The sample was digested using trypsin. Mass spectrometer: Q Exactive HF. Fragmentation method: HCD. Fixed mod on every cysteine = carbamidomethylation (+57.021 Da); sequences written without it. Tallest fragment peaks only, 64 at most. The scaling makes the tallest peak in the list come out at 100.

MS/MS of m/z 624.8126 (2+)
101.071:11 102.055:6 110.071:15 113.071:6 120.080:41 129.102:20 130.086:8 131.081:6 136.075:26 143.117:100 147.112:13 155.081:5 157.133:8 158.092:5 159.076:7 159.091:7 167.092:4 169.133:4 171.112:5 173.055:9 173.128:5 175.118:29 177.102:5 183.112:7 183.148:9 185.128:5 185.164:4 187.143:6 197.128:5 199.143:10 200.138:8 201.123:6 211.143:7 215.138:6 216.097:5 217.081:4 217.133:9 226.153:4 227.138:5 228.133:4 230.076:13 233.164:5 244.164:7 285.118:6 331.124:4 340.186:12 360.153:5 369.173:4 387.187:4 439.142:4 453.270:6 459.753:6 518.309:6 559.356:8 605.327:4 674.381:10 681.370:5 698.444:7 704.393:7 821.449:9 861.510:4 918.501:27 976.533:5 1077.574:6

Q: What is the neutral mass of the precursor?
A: The calculation (m/z − 1.00728) × 2 returns 1247.611 Da.

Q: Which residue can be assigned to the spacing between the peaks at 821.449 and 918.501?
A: For a gap of 97.052, the match is proline (P), with residue mass 97.053.

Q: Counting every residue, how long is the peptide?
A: 12 residues long.

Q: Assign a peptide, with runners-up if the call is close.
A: DGGTPFDVTLAR (very strong, 99%)

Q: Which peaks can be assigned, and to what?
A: 120.080 is imm F, 158.092 is y_1-NH3, 173.055 is b_2, 175.118 is y_1, 216.097 is int(GGT), 230.076 is b_3, 331.124 is b_4, 360.153 is int(PFD), 459.753 is y_8++, 559.356 is y_5, 674.381 is y_6, 821.449 is y_7, 918.501 is y_8